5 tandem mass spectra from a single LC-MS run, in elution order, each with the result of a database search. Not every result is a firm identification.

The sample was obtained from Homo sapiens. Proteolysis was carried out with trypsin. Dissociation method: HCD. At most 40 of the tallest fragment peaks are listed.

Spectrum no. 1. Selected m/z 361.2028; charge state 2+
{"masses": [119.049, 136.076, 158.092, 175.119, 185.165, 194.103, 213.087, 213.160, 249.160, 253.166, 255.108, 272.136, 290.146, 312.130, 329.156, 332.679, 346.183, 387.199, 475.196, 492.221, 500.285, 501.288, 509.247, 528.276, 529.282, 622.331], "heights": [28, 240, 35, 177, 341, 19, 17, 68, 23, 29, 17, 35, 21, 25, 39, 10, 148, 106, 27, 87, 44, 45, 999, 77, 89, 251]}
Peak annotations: 136.076 [Imm-Y], 158.092 [y1-17], 175.119 [y1], 185.165 [a2], 213.160 [b2], 272.136 [y2-17], 329.156 [y3-17], 346.183 [y3], 492.221 [y4-17], 509.247 [y4], 529.282 [b5-18], 622.331 [y5]
Sequences that fit: {"VLYGNR": 0.98}

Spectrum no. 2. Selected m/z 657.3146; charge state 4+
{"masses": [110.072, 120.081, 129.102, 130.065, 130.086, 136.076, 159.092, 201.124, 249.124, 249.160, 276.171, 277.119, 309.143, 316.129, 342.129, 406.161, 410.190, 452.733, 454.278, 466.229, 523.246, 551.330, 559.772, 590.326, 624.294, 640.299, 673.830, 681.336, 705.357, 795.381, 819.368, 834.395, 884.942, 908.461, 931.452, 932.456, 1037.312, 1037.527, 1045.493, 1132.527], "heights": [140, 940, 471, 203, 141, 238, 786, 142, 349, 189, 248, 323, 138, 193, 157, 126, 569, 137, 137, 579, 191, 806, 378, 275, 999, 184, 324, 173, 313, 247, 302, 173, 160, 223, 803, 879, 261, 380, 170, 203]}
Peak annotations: 110.072 [Imm-H], 120.081 [Imm-F], 129.102 [y1-18], 130.086 [y1-17], 159.092 [Imm-W], 316.129 [internal WE], 342.129 [internal PED], 410.190 [b7^2], 466.229 [y7^2], 523.246 [y8^2], 559.772 [b9^2], 590.326 [y4], 624.294 [b10^2], 640.299 [y10^2], 673.830 [b11^2], 705.357 [y5], 819.368 [b7], 834.395 [y6], 931.452 [y7], 932.456 [b8], 1045.493 [y8], 1132.527 [y9]
Sequences that fit: {"TTHLHNDLWEVFSNPEDWKEK as its M+1 isotope": 0.90}

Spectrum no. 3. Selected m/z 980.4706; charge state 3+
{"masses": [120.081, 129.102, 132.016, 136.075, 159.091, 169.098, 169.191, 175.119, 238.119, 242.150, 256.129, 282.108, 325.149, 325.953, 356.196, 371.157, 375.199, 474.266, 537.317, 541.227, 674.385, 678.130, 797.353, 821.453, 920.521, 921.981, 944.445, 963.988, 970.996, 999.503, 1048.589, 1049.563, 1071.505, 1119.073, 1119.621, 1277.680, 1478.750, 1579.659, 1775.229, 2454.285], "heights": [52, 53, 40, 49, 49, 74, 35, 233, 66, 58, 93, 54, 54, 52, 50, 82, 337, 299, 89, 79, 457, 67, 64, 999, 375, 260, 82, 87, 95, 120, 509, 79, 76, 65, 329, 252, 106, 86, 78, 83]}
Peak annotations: 120.081 [Imm-F], 169.098 [internal PA], 175.119 [y1], 238.119 [internal SPA-18], 242.150 [internal LQ], 256.129 [internal SPA], 282.108 [b3-18], 371.157 [b4], 375.199 [y3], 474.266 [y4], 541.227 [b6-18], 674.385 [y6], 821.453 [y7], 920.521 [y8], 1048.589 [y9], 1119.621 [y10], 1277.680 [y12], 1478.750 [y14]
Sequences that fit: {"DSPASTSSDNLGSLQNSGTAQVFSLVAER as its M+1 isotope": 0.50, "DSPASTSSDN(+0.98)LGSLQNSGTAQVFSLVAER": 0.20, "DSPASTSSDNLGSLQ(+0.98)NSGTAQVFSLVAER": 0.15}

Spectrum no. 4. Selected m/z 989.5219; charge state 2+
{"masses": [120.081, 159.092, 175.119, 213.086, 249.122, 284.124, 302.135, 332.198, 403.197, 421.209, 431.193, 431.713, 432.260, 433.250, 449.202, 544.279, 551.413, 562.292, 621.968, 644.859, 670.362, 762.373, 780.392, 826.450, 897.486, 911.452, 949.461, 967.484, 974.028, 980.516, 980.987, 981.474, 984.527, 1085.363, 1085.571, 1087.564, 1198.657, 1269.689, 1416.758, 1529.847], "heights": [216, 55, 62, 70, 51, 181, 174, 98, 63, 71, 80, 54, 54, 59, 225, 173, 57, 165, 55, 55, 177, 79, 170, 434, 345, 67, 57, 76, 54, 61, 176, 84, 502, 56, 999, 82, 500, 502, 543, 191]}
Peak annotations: 120.081 [Imm-F], 175.119 [y1], 213.086 [b2-18], 284.124 [b3-18], 302.135 [b3], 332.198 [internal AFI], 421.209 [a4], 431.193 [b4-18], 432.260 [y4], 449.202 [b4], 544.279 [b5-18], 562.292 [b5], 670.362 [y6], 762.373 [b7-18], 780.392 [b7], 826.450 [y8], 897.486 [y9], 967.484 [y10-17], 980.516 [p-18^2], 984.527 [y10], 1085.571 [y11], 1198.657 [y12], 1269.689 [y13], 1416.758 [y14], 1529.847 [y15]
Sequences that fit: {"ETAFIFAITSAGVTHSVAR": 0.99}

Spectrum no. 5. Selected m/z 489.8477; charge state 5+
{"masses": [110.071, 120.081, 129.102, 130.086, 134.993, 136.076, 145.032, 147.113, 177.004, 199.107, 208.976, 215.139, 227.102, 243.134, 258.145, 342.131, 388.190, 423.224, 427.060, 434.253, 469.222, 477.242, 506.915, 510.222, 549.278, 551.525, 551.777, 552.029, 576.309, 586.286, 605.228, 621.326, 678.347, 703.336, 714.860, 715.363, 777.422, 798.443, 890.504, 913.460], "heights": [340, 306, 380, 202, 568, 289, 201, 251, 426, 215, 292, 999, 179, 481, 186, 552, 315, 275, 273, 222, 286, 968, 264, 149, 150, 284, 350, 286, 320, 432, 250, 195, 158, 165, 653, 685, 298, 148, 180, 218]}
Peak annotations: 110.071 [Imm-H], 120.081 [Imm-F], 129.102 [y1-18], 130.086 [y1-17], 136.076 [Imm-Y], 147.113 [y1], 215.139 [a2], 243.134 [b2], 258.145 [y2-18], 342.131 [internal PED], 423.224 [y3], 434.253 [internal PAHK], 469.222 [b4], 510.222 [internal PEDPA], 586.286 [y4], 621.326 [y16^3], 714.860 [y12^2], 715.363 [y12^2 13C], 798.443 [y6], 913.460 [y7]
Sequences that fit: {"LEPEDPAHKPPSPHDLVYFEK": 0.90}